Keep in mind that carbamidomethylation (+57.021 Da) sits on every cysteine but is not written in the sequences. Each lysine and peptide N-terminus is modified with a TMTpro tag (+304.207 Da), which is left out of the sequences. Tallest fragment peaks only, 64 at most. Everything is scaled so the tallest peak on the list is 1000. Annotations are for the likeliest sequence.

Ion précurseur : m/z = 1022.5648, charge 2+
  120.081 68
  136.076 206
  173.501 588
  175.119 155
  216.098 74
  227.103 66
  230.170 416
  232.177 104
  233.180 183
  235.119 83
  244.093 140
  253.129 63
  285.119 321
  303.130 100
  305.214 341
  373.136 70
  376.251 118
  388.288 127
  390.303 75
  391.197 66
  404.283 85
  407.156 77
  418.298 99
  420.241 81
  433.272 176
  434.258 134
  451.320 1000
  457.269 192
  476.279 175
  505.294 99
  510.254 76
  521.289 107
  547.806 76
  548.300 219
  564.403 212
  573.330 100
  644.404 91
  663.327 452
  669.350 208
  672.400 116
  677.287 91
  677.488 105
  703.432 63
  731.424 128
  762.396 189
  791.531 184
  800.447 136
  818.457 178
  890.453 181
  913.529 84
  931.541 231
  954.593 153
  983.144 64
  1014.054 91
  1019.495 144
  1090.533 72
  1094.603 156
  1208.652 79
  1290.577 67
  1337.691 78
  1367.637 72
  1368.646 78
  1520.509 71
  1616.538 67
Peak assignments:
* 451.32 = y1
* 564.40 = y2
* 677.49 = y3
* 791.53 = y4
* 954.59 = y5
* 433.27 = b1
* 548.30 = b2
* 663.33 = b3
* 762.40 = b4
* 890.45 = b5
* 1019.50 = b6
* 1090.53 = b7
* 1367.64 = b9
* 1014.05 = parent-NH3++
* 391.20 = YNL internal
* 136.08 = imm. Y
* 305.21 = cleaved tag
* 1368.65 = b9 isotope
Putative IDs:
  QDDVQEAYNLIK [confident, 99%]
Share of listed intensity explained: 40%; Bonds covered: 11 of 11; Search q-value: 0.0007; Source protein: Intraflagellar transport protein 56 (Ift56, Q5U2N8); Order not shown by the fragments: none

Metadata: The biological source of the sample is Rattus norvegicus. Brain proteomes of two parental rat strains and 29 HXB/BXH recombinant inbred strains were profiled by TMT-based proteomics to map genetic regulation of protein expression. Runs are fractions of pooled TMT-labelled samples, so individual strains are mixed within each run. The sample: material: whole brain. Enzyme used for proteolysis: trypsin. The fragmentation method was HCD, and the measurements were made on Orbitrap Fusion.